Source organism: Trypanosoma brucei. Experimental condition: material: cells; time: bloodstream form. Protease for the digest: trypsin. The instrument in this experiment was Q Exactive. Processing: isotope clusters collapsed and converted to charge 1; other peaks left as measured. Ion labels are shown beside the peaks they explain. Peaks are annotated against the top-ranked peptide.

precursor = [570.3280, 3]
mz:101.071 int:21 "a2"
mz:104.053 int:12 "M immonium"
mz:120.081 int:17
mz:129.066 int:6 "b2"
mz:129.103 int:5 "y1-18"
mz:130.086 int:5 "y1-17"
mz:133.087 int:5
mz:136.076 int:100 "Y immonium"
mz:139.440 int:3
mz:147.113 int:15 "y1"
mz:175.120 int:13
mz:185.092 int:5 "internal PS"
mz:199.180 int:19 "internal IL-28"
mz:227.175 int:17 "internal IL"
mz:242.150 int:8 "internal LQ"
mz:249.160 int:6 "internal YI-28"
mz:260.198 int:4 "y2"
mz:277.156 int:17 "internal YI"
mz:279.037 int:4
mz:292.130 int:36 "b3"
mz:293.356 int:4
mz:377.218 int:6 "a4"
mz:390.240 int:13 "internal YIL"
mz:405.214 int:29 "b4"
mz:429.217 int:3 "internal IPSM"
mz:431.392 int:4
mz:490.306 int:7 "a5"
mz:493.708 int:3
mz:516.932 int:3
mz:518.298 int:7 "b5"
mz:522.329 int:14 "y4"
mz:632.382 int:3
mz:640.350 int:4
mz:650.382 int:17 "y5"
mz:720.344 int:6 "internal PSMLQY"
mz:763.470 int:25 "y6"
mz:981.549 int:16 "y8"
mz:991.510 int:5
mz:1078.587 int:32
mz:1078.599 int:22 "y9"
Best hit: GAYILIPSMLQYVIK
Certainty: 99%
Modifications: none
Calculated mass: 1707.9634 Da
Intensity explained: 81%
Bond coverage: 11 of 14
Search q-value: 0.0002
Measured neutral mass: 1707.962 Da